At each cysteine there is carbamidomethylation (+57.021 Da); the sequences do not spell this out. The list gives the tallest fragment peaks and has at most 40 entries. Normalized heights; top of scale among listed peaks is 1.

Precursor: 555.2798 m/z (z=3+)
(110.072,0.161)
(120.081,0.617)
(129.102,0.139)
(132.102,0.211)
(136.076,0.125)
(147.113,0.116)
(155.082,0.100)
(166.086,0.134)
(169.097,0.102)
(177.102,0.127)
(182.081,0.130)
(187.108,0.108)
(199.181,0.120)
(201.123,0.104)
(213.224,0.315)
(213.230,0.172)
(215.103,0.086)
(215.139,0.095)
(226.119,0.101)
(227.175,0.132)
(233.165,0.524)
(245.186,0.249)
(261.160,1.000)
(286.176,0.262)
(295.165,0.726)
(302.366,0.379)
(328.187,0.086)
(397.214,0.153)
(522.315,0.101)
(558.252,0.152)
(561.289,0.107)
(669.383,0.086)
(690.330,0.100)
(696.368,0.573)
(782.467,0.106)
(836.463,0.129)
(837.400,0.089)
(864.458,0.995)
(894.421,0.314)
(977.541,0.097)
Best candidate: ATAAGADIVGFEDLADK
ID confidence: 90%
Modified residues: none | Formula: C72H114N18O27 | Mass error: +4.5 ppm | Share of listed intensity explained: 19% | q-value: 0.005 | Observed mass: 1662.818 Da | Residues the ladder does not order: A1-D7, I8-V9, D13-D16
Marked peaks: [(120.081, "immonium F"), (129.102, "y1-H2O+"), (147.113, "y1+"), (155.082, "b2-H2O+"), (226.119, "b3-H2O+"), (558.252, "b7+"), (561.289, "y5+"), (690.330, "y6+"), (837.400, "y7+"), (894.421, "y8+")]

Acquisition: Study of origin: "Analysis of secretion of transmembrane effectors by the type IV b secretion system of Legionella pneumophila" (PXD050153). The specimen is from Legionella pneumophila. Cleavage enzyme: trypsin. Instrument used: Q Exactive. Fragmentation used: HCD.